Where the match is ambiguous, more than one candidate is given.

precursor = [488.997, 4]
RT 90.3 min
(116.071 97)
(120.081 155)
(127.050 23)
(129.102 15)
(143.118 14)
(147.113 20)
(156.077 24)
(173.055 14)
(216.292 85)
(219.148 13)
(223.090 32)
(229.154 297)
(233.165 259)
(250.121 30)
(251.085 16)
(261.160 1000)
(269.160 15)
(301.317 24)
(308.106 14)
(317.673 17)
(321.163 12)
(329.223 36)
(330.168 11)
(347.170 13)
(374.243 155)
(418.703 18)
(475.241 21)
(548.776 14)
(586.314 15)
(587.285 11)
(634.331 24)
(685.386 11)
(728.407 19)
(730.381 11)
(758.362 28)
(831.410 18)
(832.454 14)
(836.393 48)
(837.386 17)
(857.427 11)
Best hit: GDGMRGLAVFISDIRN(deam)CK
Probability: 0.85
Other candidates: n/a
Modified residues: deamidation on N16 | Calculated monoisotopic mass: 1951.9608 Da | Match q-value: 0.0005
Marked peaks:
120.08  immonium F
129.10  y1-H2O
147.11  y1
173.06  b2
250.12  y2
317.67  y5++
418.70  y7++
475.24  y8++
548.78  y9++
634.33  y5
758.36  b8
836.39  y7
857.43  b9

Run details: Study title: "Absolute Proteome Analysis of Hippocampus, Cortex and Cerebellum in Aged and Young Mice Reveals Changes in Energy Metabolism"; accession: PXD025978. Sample organism: Mus musculus. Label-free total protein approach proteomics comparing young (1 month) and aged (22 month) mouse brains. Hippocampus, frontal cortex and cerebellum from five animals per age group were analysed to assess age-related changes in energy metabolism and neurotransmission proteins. For digestion, trypsin was used. Fragmentation was carried out by HCD, with Q Exactive HF as the instrument.